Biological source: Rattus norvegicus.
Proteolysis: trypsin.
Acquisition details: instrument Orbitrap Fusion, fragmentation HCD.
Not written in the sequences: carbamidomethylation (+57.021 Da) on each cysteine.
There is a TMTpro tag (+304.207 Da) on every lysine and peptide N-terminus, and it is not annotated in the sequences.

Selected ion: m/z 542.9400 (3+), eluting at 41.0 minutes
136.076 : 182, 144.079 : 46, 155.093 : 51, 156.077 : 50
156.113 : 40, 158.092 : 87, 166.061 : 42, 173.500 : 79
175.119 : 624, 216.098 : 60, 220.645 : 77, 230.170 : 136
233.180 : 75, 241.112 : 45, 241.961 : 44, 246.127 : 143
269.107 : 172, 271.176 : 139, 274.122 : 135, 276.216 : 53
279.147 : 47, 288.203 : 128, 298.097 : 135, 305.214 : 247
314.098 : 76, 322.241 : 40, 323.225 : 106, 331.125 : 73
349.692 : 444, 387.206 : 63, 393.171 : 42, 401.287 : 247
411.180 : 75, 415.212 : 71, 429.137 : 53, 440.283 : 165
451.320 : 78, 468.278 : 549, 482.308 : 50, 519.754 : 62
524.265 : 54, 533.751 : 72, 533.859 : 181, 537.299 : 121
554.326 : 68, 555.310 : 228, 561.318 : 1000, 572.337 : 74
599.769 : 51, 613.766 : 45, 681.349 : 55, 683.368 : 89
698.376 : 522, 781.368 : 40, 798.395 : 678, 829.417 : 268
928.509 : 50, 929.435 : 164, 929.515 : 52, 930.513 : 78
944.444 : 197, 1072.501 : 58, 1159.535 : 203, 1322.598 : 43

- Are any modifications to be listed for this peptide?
  Negative.

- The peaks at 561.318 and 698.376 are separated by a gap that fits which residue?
  A difference of 137.058 is observed; it matches histidine (H), residue mass 137.059.

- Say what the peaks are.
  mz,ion
136.076,imm Y
158.092,y1-NH3+
175.119,y1+
216.098,internal SQ
241.112,internal MH-CO
246.127,internal CL-CO
269.107,internal MH
271.176,y2-NH3+
274.122,internal CL
288.203,y2+
298.097,internal HC
305.214,intact tag
331.125,internal SQD
349.692,y5++
387.206,internal CLI
401.287,y3+
411.180,internal HCL
415.212,y6++
429.137,internal MHC
440.283,a1+
468.278,b1+
524.265,internal HCLI
533.751,b6++
537.299,b2-H2O+
555.310,b2+
561.318,y4+
613.766,b7++
681.349,y5-NH3+
683.368,b3+
698.376,y5+
781.368,b4-NH3+
798.395,b4+
829.417,y6+
929.435,b5+
944.444,y7+
1072.501,y8+
1159.535,y9+

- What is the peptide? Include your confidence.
  YSQDMHCLIR
Probability correct: 0.99

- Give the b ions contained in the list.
  b1, b2, b3, b4, b5, b6 and b7.

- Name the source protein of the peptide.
  RCG55996 (rCG_55996, A6IAZ6), residues 53 to 62 (shared; other genes: 1).

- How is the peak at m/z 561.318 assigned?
  The peak at m/z 561.318 comes from y4+, that is, the last 4 residues (CLIR), charge 1+.